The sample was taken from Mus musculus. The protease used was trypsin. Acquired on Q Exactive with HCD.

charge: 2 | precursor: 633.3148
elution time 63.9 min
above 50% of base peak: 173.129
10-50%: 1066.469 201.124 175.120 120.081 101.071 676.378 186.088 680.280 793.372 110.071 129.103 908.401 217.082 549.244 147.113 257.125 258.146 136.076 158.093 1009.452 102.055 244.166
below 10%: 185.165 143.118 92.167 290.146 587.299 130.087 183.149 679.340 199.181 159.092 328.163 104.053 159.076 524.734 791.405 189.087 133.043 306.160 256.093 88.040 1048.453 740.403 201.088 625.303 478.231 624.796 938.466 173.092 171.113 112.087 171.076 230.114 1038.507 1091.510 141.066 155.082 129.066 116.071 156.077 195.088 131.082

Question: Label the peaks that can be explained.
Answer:
y1 +R	175.120
y6	676.378
y7 +D	791.405
y8 +F	938.466
b1 +[Carbamidomethyl]-A	129.066
b2 +G	186.088
b3 +A	257.125
b4 +A	328.163
b11	1091.510
a1	101.071
a2	158.093
immonium D	88.040
immonium R-NH3	112.087
immonium F	120.081

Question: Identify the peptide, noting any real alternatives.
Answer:
* [Carbamidomethyl]-AGAAFDPVSFAR [fairly high, 85%]

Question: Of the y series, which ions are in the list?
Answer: y1, y6, y7 and y8.

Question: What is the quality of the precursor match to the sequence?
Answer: The m/z should be 633.3173 in theory, so the error is -3.9 ppm.